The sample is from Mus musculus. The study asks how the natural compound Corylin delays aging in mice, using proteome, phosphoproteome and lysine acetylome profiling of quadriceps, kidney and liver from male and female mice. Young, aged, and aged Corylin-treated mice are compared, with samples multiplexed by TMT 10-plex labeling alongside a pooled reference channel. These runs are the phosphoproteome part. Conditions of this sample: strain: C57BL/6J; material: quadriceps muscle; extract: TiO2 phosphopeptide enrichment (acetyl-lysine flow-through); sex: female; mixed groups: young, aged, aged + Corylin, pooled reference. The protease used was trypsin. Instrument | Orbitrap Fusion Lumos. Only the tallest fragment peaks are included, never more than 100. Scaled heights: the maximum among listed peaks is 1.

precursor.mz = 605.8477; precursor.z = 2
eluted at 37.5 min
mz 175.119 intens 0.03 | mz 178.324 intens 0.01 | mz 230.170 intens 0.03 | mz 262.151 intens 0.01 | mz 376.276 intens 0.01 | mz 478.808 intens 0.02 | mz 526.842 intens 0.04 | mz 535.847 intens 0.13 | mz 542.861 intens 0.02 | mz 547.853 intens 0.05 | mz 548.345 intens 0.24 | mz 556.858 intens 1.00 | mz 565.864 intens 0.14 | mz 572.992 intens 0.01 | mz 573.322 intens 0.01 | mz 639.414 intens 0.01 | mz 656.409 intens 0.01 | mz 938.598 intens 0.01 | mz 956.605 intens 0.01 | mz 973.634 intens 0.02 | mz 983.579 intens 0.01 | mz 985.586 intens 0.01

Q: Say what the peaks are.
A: 175.119 -> y1; 230.170 -> cleaved tag; 262.151 -> y2; 556.858 -> precursor-H3PO4++; 639.414 -> b4-H3PO4; 656.409 -> y6-H3PO4; 938.598 -> b7-H3PO4

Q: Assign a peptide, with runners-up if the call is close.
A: (+229.16)-ARLS(+79.97)LVSR
Certainty: 95%

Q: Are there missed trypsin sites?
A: 1 left uncut: after R2.

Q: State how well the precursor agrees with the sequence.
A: The m/z calculates to 605.8472, so the error is +0.9 ppm.

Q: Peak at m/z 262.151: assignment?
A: The ion y2 accounts for m/z 262.151: the last 2 residues (SR), charge 1+.